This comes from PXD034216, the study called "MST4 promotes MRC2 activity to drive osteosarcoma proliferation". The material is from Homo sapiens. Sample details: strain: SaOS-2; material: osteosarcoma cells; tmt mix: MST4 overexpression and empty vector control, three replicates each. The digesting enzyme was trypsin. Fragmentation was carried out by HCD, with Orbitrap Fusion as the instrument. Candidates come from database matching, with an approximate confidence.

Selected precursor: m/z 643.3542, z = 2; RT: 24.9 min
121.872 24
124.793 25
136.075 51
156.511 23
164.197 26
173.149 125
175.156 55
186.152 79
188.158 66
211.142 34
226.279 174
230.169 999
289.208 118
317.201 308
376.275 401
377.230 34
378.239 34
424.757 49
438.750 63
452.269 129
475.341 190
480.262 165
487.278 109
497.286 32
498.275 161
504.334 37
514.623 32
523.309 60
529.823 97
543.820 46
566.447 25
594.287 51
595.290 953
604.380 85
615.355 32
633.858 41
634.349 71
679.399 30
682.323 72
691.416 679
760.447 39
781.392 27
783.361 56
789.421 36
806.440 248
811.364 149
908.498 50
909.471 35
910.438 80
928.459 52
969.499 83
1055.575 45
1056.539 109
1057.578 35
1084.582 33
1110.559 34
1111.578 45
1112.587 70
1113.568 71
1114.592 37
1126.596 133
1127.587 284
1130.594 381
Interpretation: [+229.1629]-SYN[+0.9840]SEVK[+229.1629]
Conf.: 0.99
Modified residues: a TMT 6/10/11-plex tag on the N-terminus, deamidation on N3 and a TMT 6/10/11-plex tag on K7
Molecular formula: C51[13C]8H94N10[15N]2O19
Calculated monoisotopic mass: 1284.6967 Da
Backbone bonds with an ion: 6 of 6
Protein: CD109 antigen (CD109, Q6YHK3)
Annotation: 376.28 y_1 | 475.34 y_2 | 604.38 y_3 | 691.42 y_4 | 806.44 y_5 | 969.50 y_6 | 317.20 b_1 | 480.26 b_2 | 595.29 b_3 | 682.32 b_4 | 811.36 b_5 | 910.44 b_6 | 789.42 y_5-NH3 | 289.21 a_1 | 452.27 a_2 | 634.35 precursor-H2O(2+) | 136.08 immonium Y | 230.17 tag ion